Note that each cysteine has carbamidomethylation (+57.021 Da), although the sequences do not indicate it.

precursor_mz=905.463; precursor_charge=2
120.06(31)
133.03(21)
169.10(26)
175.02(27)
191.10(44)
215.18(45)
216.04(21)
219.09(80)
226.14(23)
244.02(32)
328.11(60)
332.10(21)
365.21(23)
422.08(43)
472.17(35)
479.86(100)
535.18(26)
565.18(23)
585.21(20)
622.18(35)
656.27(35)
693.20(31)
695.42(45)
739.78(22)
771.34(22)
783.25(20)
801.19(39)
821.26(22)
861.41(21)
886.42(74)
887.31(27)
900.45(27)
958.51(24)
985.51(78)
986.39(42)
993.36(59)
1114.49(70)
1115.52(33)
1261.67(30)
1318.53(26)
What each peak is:
mz,ion
175.02,y1
472.17,y4
585.21,y5
656.27,y6
771.34,y7
886.42,y8
985.51,y9
1114.49,y10
1261.67,y11
1318.53,y12
739.78,y13++
219.09,b2
332.10,b3
191.10,a2
120.06,imm. F
887.31,y8 M+1
986.39,y9 M+1
1115.52,y10 M+1
Candidate: AFLCGFEVDDALALLR (99%)
Mods: only the fixed ones | Formula: C82H128N20O24S | Calculated mass: 1808.9131 Da | Protein match: RNA-binding protein pno1 (l(1)G0004, Q9VR89)

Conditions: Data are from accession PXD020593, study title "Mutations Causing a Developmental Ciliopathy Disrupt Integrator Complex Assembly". Species in the dataset: Drosophila melanogaster and Homo sapiens. Sample details: strain: S2. The proteins had been digested by trypsin. Measured on Orbitrap Fusion. Fragment tolerance: 0.5 m/z.